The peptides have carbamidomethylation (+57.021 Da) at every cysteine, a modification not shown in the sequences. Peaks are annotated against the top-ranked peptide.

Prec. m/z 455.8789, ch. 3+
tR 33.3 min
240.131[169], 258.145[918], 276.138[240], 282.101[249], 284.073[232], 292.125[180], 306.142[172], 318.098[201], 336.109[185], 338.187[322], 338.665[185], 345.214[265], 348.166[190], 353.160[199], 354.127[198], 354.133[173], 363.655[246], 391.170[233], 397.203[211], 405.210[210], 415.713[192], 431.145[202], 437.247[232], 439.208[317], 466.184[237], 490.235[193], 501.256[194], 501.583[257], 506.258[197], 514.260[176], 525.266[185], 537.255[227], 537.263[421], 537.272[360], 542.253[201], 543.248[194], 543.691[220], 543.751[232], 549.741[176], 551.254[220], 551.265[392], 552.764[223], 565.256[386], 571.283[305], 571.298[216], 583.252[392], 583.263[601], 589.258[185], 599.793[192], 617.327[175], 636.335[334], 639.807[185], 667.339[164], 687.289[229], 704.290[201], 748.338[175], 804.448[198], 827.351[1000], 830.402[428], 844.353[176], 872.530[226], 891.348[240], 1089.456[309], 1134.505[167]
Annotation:
y4+	537.263
y5+	636.335
y7+	830.402
y7++	415.713
y10++	583.263
y11++	639.807
b3+	258.145
y10-CH4SO++	551.265
b3-H2O+	240.131
Proposed sequence: SIGMM[Oxidation]GHVFDQK
Estimated confidence: 0.70
Could also be: SIGM[Oxidation]MGHVFDQK (0.25)
The peaks do not settle the modification site.
Protein match: ATP citrate synthase (NEF87_000072, A0ABY6HJT3)
Species: Candidatus Lokiarchaeum

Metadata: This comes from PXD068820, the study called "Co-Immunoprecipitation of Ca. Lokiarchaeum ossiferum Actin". The biological source of the sample is Candidatus Lokiarchaeum ossiferum. Sample conditions: material: formaldehyde-crosslinked cell lysate; treatment: anti-Lokiactin antibody pull-down; extract: immunoprecipitation, on-bead digest. The peptides result from digestion with trypsin. Instrument used: timsTOF HT.